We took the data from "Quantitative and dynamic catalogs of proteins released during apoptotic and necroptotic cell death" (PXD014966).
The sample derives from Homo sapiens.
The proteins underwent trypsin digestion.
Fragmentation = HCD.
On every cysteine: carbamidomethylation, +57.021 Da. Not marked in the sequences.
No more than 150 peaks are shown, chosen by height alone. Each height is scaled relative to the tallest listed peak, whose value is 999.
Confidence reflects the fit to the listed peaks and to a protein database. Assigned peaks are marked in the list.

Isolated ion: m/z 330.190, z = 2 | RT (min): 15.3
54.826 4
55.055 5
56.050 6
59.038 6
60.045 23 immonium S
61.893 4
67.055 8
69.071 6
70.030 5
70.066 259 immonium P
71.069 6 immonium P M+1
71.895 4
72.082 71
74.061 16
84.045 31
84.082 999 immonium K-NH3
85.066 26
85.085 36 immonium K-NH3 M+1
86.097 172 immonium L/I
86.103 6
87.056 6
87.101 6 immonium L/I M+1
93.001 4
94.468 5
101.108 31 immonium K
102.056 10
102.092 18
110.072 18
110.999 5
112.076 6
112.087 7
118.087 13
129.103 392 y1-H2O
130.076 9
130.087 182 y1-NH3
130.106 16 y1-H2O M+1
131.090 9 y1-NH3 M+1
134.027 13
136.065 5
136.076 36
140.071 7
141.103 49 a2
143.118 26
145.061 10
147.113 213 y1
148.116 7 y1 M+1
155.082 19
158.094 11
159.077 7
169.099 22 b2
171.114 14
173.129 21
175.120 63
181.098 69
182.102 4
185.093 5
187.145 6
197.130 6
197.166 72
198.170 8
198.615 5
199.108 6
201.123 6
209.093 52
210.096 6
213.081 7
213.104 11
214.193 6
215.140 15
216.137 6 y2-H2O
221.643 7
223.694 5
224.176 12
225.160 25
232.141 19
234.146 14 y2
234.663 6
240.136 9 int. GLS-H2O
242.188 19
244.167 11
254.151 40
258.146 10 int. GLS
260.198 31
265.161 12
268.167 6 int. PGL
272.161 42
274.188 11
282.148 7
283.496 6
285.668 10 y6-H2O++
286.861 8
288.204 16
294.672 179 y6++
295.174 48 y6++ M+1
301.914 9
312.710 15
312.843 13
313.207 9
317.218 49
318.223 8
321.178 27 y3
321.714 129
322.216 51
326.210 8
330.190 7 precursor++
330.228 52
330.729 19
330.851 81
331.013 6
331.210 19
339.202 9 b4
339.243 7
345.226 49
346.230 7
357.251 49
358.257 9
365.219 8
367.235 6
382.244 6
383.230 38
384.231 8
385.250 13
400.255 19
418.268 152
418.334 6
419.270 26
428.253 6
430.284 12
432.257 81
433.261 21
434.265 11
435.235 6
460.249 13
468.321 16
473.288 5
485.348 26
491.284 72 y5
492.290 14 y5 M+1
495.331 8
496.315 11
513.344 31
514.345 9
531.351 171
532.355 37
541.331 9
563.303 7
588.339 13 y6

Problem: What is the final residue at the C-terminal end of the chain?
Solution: That is lysine (K).

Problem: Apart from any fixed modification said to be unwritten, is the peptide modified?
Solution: No, none to report.

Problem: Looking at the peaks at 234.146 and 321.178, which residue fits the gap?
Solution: The difference is 87.032, which corresponds to serine (S), residue mass 87.032.

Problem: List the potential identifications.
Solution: APGLSSK
Reliability: 0.90
Other candidates: none found